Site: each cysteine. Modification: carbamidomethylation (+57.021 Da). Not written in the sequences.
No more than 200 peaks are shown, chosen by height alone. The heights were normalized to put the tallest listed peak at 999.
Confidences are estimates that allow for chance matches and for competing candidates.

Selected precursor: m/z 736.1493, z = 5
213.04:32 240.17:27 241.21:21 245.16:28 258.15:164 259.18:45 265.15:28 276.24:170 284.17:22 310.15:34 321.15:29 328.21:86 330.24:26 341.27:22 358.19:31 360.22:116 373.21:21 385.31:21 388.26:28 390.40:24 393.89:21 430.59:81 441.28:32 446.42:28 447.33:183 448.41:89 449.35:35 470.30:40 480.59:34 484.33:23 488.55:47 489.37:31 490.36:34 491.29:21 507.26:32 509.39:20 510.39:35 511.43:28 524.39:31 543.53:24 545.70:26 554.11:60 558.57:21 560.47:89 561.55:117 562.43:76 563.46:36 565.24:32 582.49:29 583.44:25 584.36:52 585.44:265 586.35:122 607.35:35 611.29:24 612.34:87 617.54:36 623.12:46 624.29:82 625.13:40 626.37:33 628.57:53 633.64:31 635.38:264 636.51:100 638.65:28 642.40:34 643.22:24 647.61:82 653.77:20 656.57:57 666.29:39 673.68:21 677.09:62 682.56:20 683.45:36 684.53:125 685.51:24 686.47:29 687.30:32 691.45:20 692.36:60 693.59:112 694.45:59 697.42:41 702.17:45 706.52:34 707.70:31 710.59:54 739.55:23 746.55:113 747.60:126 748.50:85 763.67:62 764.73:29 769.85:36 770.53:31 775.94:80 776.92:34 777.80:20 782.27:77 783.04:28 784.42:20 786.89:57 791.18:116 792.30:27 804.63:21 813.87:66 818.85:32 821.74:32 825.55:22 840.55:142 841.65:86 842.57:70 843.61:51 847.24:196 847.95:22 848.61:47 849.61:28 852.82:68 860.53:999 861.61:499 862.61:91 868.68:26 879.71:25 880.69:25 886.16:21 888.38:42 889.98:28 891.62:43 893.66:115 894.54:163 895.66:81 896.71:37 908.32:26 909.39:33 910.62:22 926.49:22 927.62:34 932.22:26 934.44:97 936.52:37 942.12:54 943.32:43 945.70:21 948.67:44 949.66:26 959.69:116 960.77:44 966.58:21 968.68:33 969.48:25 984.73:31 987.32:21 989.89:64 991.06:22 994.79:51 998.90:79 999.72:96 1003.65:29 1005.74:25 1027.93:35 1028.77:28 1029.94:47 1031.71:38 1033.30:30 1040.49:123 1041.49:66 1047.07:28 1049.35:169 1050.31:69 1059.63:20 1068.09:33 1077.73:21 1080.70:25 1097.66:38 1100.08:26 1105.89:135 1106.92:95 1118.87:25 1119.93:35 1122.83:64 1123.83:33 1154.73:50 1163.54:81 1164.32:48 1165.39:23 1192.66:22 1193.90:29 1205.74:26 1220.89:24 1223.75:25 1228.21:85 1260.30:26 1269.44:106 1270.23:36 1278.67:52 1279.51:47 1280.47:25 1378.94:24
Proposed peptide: CCTESLVNRRPCFSDLTLDETYVPKPFDEK [0.99]
Modified residues: only the fixed ones
Molecular formula: C158H246N42O53S3
Precursor error: +2.5 ppm
Explained intensity: 25%
Backbone bonds with an ion: 9 of 29
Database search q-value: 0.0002
Observed mass: 3675.710 Da
Ion assignments: 276.24 = y(2)+ | 635.38 = y(5)+ | 860.53 = y(7)+ | 959.69 = y(8)+ | 1223.75 = y(10)+ | 612.34 = y(10)++ | 791.18 = y(13)++ | 321.15 = b(2)+ | 1049.35 = b(17)++ | 1105.89 = b(18)++ | 775.94 = b(19)+++ | 258.15 = y(2)-H2O+ | 636.51 = y(5)+ M+1 | 861.61 = y(7)+ M+1 | 960.77 = y(8)+ M+1

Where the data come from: The sample was obtained from Ovis aries. Sample conditions: strain: Ile-de-France; material: granulosa cells from preovulatory follicles; fraction: gel band 1. Enzyme: trypsin. Spectrometer: LTQ Orbitrap Velos. Fragment tolerance: 0.5 m/z.